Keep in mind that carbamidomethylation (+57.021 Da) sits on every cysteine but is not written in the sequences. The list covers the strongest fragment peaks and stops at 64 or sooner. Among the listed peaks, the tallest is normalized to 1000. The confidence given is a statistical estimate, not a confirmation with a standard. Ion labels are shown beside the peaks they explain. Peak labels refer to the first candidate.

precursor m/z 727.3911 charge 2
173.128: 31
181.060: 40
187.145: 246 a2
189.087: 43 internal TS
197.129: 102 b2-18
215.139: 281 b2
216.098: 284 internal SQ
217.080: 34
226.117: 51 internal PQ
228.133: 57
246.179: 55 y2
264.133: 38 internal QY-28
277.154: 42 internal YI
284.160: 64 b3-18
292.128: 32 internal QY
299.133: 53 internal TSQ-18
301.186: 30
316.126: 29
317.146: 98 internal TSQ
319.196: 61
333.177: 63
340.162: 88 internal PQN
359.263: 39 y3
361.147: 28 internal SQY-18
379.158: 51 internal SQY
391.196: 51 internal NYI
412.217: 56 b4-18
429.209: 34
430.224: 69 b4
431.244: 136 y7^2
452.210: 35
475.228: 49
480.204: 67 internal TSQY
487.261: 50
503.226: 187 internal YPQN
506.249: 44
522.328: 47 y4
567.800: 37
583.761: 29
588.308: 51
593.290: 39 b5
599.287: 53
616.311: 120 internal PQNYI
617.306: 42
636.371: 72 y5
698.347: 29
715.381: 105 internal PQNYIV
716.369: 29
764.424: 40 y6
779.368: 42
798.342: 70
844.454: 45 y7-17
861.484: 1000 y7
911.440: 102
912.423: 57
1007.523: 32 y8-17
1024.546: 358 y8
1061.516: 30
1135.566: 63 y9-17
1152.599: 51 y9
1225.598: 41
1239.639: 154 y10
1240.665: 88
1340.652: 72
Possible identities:
#1 ITSQYPQNYIVK	0.99
Monoisotopic mass: 1452.7613 Da
Precursor error: +4.4 ppm
Intensity explained: 76%
Bonds covered: 9 of 11
Neutral mass: 1452.768 Da
Order taken from the database: I1-T2, V11-K12

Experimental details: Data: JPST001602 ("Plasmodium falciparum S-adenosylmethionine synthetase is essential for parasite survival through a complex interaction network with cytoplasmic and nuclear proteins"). Sample details: organism: Plasmodium falciparum; strain: NF54; extract: streptavidin pull-down of biotinylated proteins; method: nanoLC-MS/MS Orbitrap Exploris 480 DDA positive mode. The digest was prepared with trypsin. Fragmentation | HCD.